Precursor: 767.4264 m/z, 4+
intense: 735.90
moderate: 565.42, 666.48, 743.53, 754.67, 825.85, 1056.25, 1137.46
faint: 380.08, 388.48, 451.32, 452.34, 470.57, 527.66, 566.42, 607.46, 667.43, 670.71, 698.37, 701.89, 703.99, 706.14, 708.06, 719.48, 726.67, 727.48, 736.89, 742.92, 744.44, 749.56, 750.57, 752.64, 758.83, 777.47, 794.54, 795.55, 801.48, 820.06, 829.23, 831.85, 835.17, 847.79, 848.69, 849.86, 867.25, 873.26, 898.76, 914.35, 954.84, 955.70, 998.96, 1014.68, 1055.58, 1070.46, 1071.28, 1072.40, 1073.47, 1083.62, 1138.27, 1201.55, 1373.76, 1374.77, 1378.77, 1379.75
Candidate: VFQSLPHENK[+304.2071]PLTLSNYQTNK[+304.2071] (99%)
Mods: a TMTpro tag on K10 and a TMTpro tag on K21; Elemental formula: C126[13C]14H222N32[15N]4O40; Error: -1.0 ppm; Explained intensity: 25%; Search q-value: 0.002; Source protein: Cystatin-B (CSTB, P04080); Protein positions: 69-89; Species: Homo sapiens; Observed mass: 3065.676 Da; Residues the ladder does not order: V1-K10, P11-N16
Peaks accounted for: y3 (666.48), y2 (565.42), y16-H2O³⁺ or y16-NH3³⁺ (825.85), b17²⁺ (1137.46), b19³⁺ (835.17), y1 (451.32), y3+i (667.43), b10²⁺ (742.92), y4 (794.54), y2+i (566.42), b16²⁺ (1055.58), y4-NH3 (777.47)

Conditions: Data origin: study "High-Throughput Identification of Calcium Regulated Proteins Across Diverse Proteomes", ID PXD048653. The biological source of the sample is Homo sapiens. Sample conditions: strain: HEK293T; material: cell lysate, soluble fraction after heating; treatment: thermal gradient 42-62 °C (PISA); fraction: 2. Digestion enzyme: trypsin. Mass spectrometer: Orbitrap Eclipse. Fragmentation method: CID. Expect fragment mass errors of up to 0.5 m/z.